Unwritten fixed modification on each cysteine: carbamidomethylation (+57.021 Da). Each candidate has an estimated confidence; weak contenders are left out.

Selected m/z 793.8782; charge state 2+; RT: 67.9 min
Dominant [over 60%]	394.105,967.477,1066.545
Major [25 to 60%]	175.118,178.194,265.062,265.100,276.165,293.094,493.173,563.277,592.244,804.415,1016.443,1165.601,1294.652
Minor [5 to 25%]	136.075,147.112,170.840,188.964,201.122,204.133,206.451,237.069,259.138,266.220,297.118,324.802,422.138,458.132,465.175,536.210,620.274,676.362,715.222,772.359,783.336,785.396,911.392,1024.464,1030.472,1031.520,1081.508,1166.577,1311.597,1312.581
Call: no peptide assigned

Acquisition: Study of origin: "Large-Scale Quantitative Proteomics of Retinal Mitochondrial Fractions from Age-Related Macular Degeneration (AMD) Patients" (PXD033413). Species of origin: Homo sapiens. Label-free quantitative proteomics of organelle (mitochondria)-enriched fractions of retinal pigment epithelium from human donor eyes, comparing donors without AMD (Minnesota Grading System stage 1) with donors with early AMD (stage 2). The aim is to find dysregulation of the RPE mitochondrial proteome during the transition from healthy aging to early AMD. The sample: material: retinal pigment epithelium, organelle-enriched fraction; clinical group: no AMD (Minnesota Grading System stage 1). Digestion was done with trypsin. Note that the instrument was Orbitrap Fusion Lumos.